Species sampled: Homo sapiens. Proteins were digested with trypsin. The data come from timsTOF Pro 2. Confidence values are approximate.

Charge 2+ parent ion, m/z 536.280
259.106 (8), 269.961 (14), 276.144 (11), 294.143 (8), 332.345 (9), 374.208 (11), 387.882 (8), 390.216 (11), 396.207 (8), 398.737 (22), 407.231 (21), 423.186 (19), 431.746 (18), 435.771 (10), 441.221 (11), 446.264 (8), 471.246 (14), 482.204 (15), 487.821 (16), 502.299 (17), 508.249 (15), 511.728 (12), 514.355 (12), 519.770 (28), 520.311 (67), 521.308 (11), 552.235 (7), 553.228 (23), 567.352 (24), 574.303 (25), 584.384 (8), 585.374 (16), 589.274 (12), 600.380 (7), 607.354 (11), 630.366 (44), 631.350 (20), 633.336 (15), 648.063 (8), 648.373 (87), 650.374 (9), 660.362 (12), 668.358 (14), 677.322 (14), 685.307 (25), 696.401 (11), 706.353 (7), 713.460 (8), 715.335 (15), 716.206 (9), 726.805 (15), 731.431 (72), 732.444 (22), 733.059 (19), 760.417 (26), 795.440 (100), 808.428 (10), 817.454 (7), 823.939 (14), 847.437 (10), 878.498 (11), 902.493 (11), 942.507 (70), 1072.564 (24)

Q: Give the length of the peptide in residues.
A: 8 residues long.

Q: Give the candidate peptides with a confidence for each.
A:
  (ac)-SFFQLLM(ox)K | very high, 99%

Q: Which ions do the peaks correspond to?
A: 294.143 y2 | 407.231 y3 | 520.311 y4 | 648.373 y5 | 795.440 y6 | 942.507 y7 | 552.235 b4 | 631.350 y5-NH3 | 259.106 b2-H2O | 374.208 internal LLM(ox) | 502.299 internal FQLL

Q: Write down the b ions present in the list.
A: b4.